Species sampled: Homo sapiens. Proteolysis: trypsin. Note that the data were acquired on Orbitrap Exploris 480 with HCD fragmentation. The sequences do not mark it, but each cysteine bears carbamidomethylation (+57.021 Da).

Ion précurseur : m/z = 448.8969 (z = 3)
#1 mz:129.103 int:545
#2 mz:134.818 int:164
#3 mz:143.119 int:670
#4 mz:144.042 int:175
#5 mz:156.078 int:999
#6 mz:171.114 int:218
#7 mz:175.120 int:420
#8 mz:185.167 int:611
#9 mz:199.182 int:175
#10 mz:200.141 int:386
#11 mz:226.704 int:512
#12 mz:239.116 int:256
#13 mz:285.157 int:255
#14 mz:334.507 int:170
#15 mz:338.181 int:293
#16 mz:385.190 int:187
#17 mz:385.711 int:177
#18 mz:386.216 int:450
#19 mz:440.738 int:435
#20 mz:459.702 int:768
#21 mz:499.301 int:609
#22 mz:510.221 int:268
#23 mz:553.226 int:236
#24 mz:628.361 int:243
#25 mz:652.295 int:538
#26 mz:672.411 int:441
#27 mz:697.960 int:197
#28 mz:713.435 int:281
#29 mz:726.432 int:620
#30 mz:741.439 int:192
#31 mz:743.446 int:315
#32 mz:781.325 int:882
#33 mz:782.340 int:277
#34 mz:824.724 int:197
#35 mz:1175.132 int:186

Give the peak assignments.
- y1, 175.12
- y4, 553.23
- y5, 652.30
- y6, 781.33
- y7²⁺, 459.70
- y8²⁺, 510.22
- a2, 185.17

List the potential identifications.
VLLTHEVMCSR
Estimated probability: 0.99

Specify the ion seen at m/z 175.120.
The peak at m/z 175.120 is the ion y1, which here means the last residue (R), charge 1+.

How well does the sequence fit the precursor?
m/z calculated: 448.8969. Resulting error: -0.1 ppm.

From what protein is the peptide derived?
Transcription factor COE2 (EBF2, Q9HAK2), residues 152 to 162.

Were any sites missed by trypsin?
It has none.